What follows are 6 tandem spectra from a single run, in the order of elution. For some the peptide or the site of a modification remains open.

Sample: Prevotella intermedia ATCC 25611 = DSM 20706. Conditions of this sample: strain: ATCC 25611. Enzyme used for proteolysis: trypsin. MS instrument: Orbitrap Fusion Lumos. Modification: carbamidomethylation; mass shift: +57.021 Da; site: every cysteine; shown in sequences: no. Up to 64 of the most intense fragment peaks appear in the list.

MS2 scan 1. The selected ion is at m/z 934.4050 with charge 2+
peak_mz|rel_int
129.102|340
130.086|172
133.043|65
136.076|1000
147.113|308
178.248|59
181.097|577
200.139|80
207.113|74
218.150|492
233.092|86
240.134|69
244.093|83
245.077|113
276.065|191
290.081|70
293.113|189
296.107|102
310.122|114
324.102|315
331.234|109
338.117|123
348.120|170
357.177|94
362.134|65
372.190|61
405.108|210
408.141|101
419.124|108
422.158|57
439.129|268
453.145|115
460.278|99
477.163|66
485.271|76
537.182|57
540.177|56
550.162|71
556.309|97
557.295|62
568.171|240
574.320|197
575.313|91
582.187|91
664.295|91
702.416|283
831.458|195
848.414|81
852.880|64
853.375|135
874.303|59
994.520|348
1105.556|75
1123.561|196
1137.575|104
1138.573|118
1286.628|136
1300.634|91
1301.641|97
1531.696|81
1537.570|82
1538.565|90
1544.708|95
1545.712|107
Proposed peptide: YCDE(+14.02)YEYEKNEIAK
Match confidence: leaning, 75%
Runners-up: YCD(+14.02)EYEYEKNEIAK (doubtful, 10%)
Peak annotations (first sequence): 136.076 is Y immonium, 218.150 is y2, 994.520 is y8, 129.102 is y1-H2O, 324.102 is b2, 147.113 is y1, 702.416 is y6, 439.129 is b3, 574.320 is y5, 1123.561 is y9, 831.458 is y7, 276.065 is int. CD, 293.113 is int. YE, 130.086 is y1-NH3, 1286.628 is y10, 331.234 is y3, 419.124 is int. CDE(+14.02), 1545.712 is y12+i, 296.107 is a2, 460.278 is y4, 556.309 is y5-H2O, 1544.708 is y12, 357.177 is int. NEI, 582.187 is b4, 1538.565 is b11+i, 244.093 is int. NE, 1537.570 is b11, 200.139 is y2-H2O, 485.271 is int. KNEI, 1105.556 is y9-H2O, 133.043 is C(cam) immonium, 852.880 is y13²⁺, 557.295 is y5-NH3, 372.190 is int. EKN, 422.158 is int. DE(+14.02)Y

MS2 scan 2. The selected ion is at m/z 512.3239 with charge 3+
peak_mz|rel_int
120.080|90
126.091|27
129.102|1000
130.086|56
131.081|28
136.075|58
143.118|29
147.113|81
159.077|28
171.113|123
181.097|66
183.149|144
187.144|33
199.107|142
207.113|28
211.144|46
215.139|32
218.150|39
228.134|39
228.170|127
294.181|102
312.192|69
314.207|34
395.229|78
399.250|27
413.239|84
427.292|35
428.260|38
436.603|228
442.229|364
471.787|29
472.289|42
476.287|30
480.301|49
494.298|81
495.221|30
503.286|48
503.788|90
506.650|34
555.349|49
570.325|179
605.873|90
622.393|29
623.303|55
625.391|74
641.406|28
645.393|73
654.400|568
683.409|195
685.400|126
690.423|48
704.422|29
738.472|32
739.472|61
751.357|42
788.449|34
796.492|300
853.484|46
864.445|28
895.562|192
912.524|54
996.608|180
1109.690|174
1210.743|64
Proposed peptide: KVPTLTVIIKPTD(-18.01)K
Match confidence: leaning, 65%
Runners-up: KVPTLTVIIKPT(-18.01)DK (doubtful, 20%)
Peak annotations (first sequence): 129.102 is y1-H2O, 654.400 is y12²⁺, 442.229 is y4, 796.492 is y7, 436.603 is y12³⁺, 683.409 is y6, 895.562 is y8, 996.608 is y9, 570.325 is y5, 1109.690 is y10, 199.107 is int. PT, 228.170 is b2, 171.113 is int. PT-CO, 605.873 is y11²⁺, 413.239 is int. PTLT, 147.113 is y1, 625.391 is int. PTLTVI, 645.393 is y12-H2O²⁺, 312.192 is b6-NH3²⁺, 181.097 is int. PT-H2O, 1210.743 is y11, 739.472 is b7, 130.086 is y1-NH3, 555.349 is y10²⁺, 211.144 is b2-NH3, 427.292 is int. LTVI, 506.650 is precursor-NH3³⁺, 314.207 is int. LTV, 187.144 is int. TL-CO, 215.139 is int. TL, 622.393 is b6-H2O

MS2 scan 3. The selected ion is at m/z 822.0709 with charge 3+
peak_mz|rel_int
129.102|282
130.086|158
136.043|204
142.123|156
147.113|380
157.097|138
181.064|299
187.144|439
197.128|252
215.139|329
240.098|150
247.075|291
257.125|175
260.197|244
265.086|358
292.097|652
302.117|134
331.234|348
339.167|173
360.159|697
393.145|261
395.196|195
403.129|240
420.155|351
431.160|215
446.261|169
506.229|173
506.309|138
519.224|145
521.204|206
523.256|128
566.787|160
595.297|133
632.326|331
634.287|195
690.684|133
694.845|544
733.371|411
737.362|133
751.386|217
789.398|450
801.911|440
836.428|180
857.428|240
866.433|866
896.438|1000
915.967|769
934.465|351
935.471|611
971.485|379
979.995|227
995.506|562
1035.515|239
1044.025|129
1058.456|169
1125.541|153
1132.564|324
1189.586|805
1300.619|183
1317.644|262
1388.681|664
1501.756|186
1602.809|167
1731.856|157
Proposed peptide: LTM(+31.99)QQVETIAQGHVYTGEDALK
Match confidence: fairly confident, 90%
Runners-up: none close
Precursor error: -1.7 ppm
Share of listed intensity explained: 72%
Peak annotations: 896.438 is y8, 1189.586 is y11, 915.967 is y17²⁺, 360.159 is b3-H2O, 1388.681 is y13, 292.097 is int. M(+31.99)Q, 995.506 is y9, 694.845 is y13²⁺, 801.911 is y15²⁺, 187.144 is a2, 733.371 is y7, 147.113 is y1, 971.485 is y18-NH3²⁺, 265.086 is int. TM(+31.99), 420.155 is int. M(+31.99)QQ, 331.234 is y3, 632.326 is y6, 215.139 is b2, 1132.564 is y10, 247.075 is int. TM(+31.99)-H2O, 129.102 is y1-H2O, 1317.644 is y12, 393.145 is int. TM(+31.99)Q, 197.128 is b2-H2O, 260.197 is y2, 1035.515 is y19-NH3²⁺, 979.995 is y18²⁺, 751.386 is y14²⁺, 521.204 is int. TM(+31.99)QQ, 634.287 is b5, 1501.756 is y14, 1300.619 is y12-NH3, 257.125 is int. QQ, 506.229 is b4, 446.261 is y4, 1602.809 is y15, 566.787 is y10²⁺, 130.086 is y1-NH3, 1125.541 is y20²⁺, 519.224 is int. M(+31.99)QQV, 595.297 is y11²⁺, 1044.025 is y19²⁺

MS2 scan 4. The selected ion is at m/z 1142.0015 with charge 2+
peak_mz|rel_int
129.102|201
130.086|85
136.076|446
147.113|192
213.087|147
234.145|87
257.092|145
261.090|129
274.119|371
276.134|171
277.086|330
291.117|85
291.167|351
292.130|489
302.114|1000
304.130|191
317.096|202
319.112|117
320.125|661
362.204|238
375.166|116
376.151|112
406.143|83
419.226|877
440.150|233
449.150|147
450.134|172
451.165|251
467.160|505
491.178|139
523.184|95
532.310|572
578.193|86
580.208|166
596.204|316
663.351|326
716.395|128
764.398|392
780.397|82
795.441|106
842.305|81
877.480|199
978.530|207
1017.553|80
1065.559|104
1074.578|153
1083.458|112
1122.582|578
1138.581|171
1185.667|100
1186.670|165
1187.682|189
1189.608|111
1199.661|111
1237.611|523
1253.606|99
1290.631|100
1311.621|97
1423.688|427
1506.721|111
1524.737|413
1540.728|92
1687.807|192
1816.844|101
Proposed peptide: (+42.01)-NYM(+15.99)EYTWDGSTLTMLGAGSK
Match confidence: tentative, 45%
Runners-up: none close
Peak annotations: 302.114 is b2-H2O, 419.226 is y5, 320.125 is b2, 1122.582 is y12, 532.310 is y6, 1237.611 is y13, 467.160 is b3, 292.130 is a2, 136.076 is Y immonium, 1423.688 is y14, 1524.737 is y15, 764.398 is y8, 291.167 is y3, 277.086 is int. M(+15.99)E, 663.351 is y7, 596.204 is b4, 362.204 is y4, 440.150 is int. YM(+15.99)E, 978.530 is y10, 129.102 is y1-H2O, 877.480 is y9, 1687.807 is y16, 147.113 is y1, 450.134 is b3-NH3, 449.150 is b3-H2O, 1506.721 is y15-H2O, 1065.559 is y11, 1816.844 is y17, 234.145 is y2, 578.193 is b4-H2O, 130.086 is y1-NH3, 842.305 is b6-H2O

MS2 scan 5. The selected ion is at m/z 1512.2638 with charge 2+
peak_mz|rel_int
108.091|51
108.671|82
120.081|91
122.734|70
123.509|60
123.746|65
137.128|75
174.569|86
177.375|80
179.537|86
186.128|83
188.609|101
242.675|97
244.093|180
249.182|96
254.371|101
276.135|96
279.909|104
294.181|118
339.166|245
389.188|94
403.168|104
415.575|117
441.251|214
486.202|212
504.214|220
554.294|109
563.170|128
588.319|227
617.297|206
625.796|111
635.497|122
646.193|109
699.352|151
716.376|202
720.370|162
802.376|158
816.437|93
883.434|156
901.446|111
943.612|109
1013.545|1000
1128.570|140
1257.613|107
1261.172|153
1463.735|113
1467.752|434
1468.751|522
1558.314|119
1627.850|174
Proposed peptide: (+42.01)-SNLM(+15.99)LQGVIDNANKPIEDPTVQFFFK
Match confidence: leaning, 80%
Runners-up: none close
Peak annotations: 1013.545 is y8, 1468.751 is y12+i, 1467.752 is y12, 339.166 is b3-H2O, 588.319 is y4, 504.214 is b4, 441.251 is y3, 486.202 is b4-H2O, 617.297 is b5, 716.376 is y5, 244.093 is b2, 720.370 is int. PTVQFF, 802.376 is b7, 883.434 is b8-H2O, 699.352 is y5-NH3, 1128.570 is y9, 294.181 is y2, 901.446 is b8, 1257.613 is y10, 276.135 is int. QF, 389.188 is int. M(+15.99)LQ, 120.081 is F immonium

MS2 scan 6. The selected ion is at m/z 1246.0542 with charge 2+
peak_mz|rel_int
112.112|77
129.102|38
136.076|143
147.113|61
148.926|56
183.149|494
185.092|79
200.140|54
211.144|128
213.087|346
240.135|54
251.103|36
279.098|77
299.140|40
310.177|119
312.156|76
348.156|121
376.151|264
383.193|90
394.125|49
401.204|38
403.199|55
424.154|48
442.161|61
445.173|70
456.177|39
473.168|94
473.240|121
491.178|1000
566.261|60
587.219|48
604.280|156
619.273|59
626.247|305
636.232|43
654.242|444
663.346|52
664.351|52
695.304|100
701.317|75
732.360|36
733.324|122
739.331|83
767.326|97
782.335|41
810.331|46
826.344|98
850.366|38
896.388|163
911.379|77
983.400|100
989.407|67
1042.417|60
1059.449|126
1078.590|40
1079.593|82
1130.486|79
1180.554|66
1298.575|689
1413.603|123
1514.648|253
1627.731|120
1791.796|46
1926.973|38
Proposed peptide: (+26.02)-AIPDYDYITDPAAYYEMYYK
Match confidence: leaning, 80%
Runners-up: none close
Peak annotations: 491.178 is int. PDYD, 1298.575 is y10, 183.149 is a2, 654.242 is int. PDYDY, 376.151 is int. PDY, 1514.648 is y12, 896.388 is y6, 604.280 is y4, 136.076 is Y immonium, 211.144 is b2, 1059.449 is y7, 1413.603 is y11, 733.324 is y5, 473.240 is y3, 1627.731 is y13, 310.177 is y2, 695.304 is int. PAAYYE, 767.326 is int. PDYDYI, 1130.486 is y8, 701.317 is b6, 147.113 is y1, 442.161 is int. YDY, 566.261 is int. PAAYY, 1042.417 is y7-NH3, 403.199 is int. PAAY, 240.135 is int. PAA, 394.125 is int. DYD, 424.154 is int. YEM, 587.219 is int. YYEM, 456.177 is int. YYE, 129.102 is y1-H2O